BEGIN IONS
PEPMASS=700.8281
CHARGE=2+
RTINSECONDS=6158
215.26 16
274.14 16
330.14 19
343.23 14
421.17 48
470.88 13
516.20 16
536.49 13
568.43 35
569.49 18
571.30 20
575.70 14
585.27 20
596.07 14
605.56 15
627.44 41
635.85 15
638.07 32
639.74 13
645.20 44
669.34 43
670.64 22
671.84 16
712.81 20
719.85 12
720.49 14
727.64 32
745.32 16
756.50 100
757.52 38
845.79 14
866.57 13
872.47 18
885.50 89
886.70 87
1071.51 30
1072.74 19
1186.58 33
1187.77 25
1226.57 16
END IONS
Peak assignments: b2 215.26, y2 274.14, b3 330.14, y3 421.17, b4 516.20, y8²⁺ 536.49, y4 568.43, b5 645.20, y5 669.34, y6 756.50, y6 13C 757.52, y7 885.50, y8 1071.51, y9 1186.58, y9 13C 1187.77, b10 1226.57
Proposed peptides:
1. DVDWESTFFVR (secure)
Modifications: none
Formula: C65H89N15O20
Monoisotopic mass: 1399.6408 Da
Cleavages seen: 9 of 10
Measured neutral mass: 1399.642 Da
Stretches of unproven order: D1-V2

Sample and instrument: Species in the dataset: Triticum aestivum and [Pennisetum] glaucum subsp. monodii. Conditions of this sample: extract: total protein, SDS-PAGE pre-fractionated, in-gel tryptic digest. The proteins underwent trypsin digestion. Spectra from LTQ Orbitrap Elite, fragmentation method CID. Low-resolution MS/MS; allow 0.5 m/z on fragment masses.